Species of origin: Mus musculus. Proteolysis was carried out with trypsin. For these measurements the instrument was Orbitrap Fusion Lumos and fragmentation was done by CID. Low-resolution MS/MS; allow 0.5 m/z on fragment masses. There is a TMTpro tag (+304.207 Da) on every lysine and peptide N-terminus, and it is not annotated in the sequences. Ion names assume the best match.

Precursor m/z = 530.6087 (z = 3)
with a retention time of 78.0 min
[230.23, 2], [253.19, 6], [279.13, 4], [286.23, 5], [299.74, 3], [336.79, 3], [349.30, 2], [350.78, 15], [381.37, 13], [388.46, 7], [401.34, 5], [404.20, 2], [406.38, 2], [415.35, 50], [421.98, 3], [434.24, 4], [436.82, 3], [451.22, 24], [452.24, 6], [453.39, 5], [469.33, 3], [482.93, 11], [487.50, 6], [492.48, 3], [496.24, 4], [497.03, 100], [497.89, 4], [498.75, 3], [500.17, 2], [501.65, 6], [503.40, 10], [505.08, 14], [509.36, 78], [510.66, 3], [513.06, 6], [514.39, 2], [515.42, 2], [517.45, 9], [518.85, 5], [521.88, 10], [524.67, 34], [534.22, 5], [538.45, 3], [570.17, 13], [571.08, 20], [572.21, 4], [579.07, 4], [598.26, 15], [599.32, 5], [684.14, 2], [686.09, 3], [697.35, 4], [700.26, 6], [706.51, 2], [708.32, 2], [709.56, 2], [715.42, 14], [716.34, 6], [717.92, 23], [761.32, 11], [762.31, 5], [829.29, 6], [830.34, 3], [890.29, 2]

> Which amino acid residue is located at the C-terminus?
That is lysine (K).

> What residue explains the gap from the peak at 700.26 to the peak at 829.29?
The gap is 129.03, which matches glutamate (E), residue mass 129.04.

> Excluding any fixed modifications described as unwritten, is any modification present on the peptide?
Yes, namely oxidation on M6.

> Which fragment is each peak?
y1 +K	451.22
y2 +M[Oxidation]	598.26
y3 +Y	761.32
y3(2+)	381.37
y4 +E	890.29
b3 +EHE	700.26
b3(2+)	350.78
b4 +E	829.29
b4(2+)	415.35
b5(2+) +Y	497.03
parent-H2O(3+)	524.67
y1 13C	452.24
y2 13C	599.32
y3 13C	762.31
b4 13C	830.34

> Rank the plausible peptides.
EHEEYM[Oxidation]K
Posterior probability: 0.99

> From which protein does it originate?
Protein-L-isoaspartate O-methyltransferase domain-containing protein 2 (Pcmtd2, Q8BHD8), residues 172 to 178.